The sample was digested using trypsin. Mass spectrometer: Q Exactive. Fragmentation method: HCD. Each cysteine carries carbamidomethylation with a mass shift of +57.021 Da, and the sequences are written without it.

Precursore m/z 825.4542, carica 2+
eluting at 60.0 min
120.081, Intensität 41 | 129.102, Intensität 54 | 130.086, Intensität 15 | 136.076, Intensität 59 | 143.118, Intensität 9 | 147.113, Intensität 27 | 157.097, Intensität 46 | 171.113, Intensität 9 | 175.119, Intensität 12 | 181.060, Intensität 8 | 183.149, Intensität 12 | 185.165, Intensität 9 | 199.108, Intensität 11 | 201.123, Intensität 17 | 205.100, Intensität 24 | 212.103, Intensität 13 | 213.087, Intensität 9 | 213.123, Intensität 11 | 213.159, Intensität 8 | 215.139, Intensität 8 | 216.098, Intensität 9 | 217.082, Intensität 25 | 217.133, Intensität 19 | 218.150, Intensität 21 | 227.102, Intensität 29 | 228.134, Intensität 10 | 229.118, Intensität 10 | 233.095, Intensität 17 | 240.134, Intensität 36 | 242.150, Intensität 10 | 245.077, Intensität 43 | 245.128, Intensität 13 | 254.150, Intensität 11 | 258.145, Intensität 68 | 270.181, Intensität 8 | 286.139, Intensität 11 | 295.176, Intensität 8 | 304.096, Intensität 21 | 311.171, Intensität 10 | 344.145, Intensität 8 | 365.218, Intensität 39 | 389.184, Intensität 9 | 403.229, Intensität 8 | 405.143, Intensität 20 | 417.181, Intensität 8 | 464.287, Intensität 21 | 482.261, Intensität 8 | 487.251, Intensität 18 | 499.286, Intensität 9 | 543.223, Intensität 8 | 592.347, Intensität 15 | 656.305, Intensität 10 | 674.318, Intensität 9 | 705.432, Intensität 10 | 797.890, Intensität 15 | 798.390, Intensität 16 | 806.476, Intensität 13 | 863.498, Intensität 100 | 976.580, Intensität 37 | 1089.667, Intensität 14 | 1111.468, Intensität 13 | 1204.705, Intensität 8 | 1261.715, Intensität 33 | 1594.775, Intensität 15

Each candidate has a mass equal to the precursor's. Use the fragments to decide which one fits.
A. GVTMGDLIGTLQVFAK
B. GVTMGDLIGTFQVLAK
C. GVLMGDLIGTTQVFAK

GVTMGDLIGTLQVFAK, candidate A.

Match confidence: confident
Annotation:
* 120.08 = imm F
* 129.10 = a2
* 130.09 = y1-NH3
* 143.12 = int. IG-CO
* 147.11 = y1
* 157.10 = b2
* 171.11 = int. IG
* 201.12 = y2-NH3
* 205.10 = int. TM-CO
* 215.14 = int. TL
* 218.15 = y2
* 228.13 = int. QV
* 229.12 = int. DL
* 233.10 = int. TM
* 240.13 = b3-H2O
* 242.15 = int. LQ
* 258.15 = b3
* 286.14 = int. GDL
* 304.10 = int. MGD
* 365.22 = y3
* 389.18 = b4
* 405.14 = int. TMGD
* 417.18 = int. MGDL
* 464.29 = y4
* 543.22 = b6-H2O
* 592.35 = y5
* 656.31 = b7-H2O
* 674.32 = b7
* 705.43 = y6
* 806.48 = y7
* 863.50 = y8
* 976.58 = y9
* 1089.67 = y10
* 1261.72 = y12